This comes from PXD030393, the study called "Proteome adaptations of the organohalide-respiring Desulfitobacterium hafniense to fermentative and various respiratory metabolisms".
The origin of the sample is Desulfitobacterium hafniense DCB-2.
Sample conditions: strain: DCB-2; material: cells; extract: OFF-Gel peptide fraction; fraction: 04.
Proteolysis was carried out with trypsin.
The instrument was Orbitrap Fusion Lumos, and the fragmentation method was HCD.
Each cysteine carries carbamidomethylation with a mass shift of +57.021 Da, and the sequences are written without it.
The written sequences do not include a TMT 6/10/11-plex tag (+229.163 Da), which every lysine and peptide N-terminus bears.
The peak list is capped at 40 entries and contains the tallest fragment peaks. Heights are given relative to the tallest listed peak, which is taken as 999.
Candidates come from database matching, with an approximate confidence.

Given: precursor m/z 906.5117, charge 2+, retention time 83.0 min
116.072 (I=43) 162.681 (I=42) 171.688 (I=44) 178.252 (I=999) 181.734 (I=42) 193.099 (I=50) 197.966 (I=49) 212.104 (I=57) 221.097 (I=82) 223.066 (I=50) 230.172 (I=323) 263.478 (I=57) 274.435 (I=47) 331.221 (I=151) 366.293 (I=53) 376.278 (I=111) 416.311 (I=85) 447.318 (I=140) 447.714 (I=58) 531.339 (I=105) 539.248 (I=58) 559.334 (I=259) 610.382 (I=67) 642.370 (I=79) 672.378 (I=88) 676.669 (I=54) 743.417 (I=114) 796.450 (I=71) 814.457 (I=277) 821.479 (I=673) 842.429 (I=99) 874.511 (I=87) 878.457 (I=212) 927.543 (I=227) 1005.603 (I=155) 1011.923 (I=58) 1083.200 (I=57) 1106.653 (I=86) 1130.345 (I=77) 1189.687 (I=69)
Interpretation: TIDM(+15.99)TAIPNYAK, probability 99%
Modified residues: oxidation on M4
Mass error: +10.1 ppm
Matched intensity: 59%
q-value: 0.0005
Source protein: Extracellular solute-binding protein family 1 (Dhaf_2583, B8FVA1)
Protein's organism: Desulfitobacterium hafniense
Peptide ends: one end was not made by the enzyme
Peak annotations:
  376.28 y1
  447.32 y2
  610.38 y3
  821.48 y5
  1005.60 y7
  1106.65 y8
  331.22 b1
  559.33 b3
  878.46 b6
  1189.69 y9-CH4SO
  642.37 b4-CH4SO
  743.42 b5-CH4SO
  814.46 b6-CH4SO
  927.54 b7-CH4SO
  416.31 a2
  531.34 a3
  874.51 p-CH4SO 2+
  230.17 cleaved tag